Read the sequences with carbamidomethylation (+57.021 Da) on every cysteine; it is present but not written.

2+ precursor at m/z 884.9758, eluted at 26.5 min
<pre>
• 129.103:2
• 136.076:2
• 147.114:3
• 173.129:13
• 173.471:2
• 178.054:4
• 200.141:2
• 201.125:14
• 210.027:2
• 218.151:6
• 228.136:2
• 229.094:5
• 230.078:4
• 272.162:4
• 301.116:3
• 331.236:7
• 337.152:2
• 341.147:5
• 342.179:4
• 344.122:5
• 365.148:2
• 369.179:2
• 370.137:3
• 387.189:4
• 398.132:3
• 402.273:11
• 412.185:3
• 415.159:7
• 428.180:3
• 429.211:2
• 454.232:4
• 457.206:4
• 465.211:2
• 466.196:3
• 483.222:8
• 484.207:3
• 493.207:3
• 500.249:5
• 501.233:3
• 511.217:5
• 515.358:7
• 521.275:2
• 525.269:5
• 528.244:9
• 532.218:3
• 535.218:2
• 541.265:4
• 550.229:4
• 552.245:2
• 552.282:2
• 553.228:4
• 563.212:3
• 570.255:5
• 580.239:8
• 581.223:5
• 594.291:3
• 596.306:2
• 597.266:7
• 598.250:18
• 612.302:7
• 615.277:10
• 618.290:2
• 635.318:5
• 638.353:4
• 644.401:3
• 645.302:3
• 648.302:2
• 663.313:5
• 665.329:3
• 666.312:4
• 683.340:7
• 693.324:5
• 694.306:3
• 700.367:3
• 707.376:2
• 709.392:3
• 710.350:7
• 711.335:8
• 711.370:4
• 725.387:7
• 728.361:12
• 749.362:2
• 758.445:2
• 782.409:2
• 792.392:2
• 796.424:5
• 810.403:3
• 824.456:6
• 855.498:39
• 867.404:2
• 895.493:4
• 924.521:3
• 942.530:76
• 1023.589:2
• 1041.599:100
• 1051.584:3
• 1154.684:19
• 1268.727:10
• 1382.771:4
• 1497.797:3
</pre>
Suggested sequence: SLADNNIVSPNELALAK (prob. 99%)
Mods: none | Formula: C76H129N21O27 | Calculated monoisotopic mass: 1767.9367 Da | Error: +0.2 ppm | Backbone bonds with an ion: 15 of 16 | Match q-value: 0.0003 | Precursor neutral mass: 1767.937 Da | Stretches of unproven order: S1-L2
Fragment ions: y1 (147.114), y2 (218.151), y3 (331.236), y4 (402.273), y5 (515.358), y6 (644.401), y7 (758.445), y8 (855.498), y9 (942.530), y10 (1041.599), y11 (1154.684), y12 (1268.727), y13 (1382.771), y14 (1497.797), b2 (201.125), b3 (272.162), b4 (387.189), b5 (501.233), b6 (615.277), b7 (728.361), y1-H2O (129.103), y2-H2O (200.141), y9-H2O (924.521), y10-H2O (1023.589), b4-H2O (369.179), b5-H2O (483.222), b5-NH3 (484.207), b6-H2O (597.266), b6-NH3 (598.250), b7-H2O (710.350), b7-NH3 (711.335), b8-NH3 (810.403), a2 (173.129), a7 (700.367), int. NI (228.136), int. NN (229.094), int. DN (230.078), int. ADN (301.116), int. PNE (341.147), int. NNI (342.179), int. DNN (344.122), int. ADNN (415.159), int. SPNE (428.180), int. PNEL (454.232), int. DNNI (457.206), int. PNELA (525.269), int. PNELAL (638.353)

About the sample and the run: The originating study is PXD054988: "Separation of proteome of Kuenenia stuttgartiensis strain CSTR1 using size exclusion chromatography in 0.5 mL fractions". The material is from Candidatus Kuenenia stuttgartensis. Conditions of this sample: run type: fraction series; strain: CSTR1; material: cell extract; extract: size exclusion fraction F3 (0.5 mL); fraction: F3. Digestion: trypsin. The instrument was Orbitrap Fusion, and the fragmentation method was HCD.